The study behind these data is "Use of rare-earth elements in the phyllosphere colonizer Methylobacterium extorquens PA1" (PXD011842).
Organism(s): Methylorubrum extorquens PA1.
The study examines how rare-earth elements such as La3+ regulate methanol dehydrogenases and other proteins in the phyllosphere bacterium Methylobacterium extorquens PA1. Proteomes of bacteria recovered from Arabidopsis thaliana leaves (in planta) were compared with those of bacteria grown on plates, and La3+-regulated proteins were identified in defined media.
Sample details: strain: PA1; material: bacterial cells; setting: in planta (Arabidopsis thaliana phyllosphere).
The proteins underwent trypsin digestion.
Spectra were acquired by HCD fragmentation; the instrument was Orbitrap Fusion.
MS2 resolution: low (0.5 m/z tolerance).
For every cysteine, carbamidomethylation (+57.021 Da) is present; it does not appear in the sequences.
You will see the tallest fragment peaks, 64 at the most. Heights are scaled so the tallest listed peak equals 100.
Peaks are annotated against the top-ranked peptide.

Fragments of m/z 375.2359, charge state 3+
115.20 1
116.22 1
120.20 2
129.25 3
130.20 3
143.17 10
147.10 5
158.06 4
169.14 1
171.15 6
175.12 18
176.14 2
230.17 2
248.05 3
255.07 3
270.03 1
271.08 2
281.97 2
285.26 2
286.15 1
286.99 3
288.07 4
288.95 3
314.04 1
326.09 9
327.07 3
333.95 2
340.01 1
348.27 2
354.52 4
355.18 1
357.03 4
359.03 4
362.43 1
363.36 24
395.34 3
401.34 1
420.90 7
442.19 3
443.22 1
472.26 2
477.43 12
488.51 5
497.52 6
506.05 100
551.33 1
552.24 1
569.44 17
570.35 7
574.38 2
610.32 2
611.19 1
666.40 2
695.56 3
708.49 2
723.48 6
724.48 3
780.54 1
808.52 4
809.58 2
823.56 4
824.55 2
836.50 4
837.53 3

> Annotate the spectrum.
[(175.12, "y1 +R"), (569.44, "y5"), (363.36, "y6 2+ +R"), (420.90, "y7 2+ +D"), (477.43, "y8 2+ +L"), (506.05, "y9 2+ +G"), (171.15, "b2 +IG"), (723.48, "b7"), (836.50, "b8 +L"), (158.06, "y1-NH3"), (143.17, "a2"), (570.35, "y5 isotope"), (724.48, "b7 isotope")]

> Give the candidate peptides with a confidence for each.
IGLDRPALLR 99%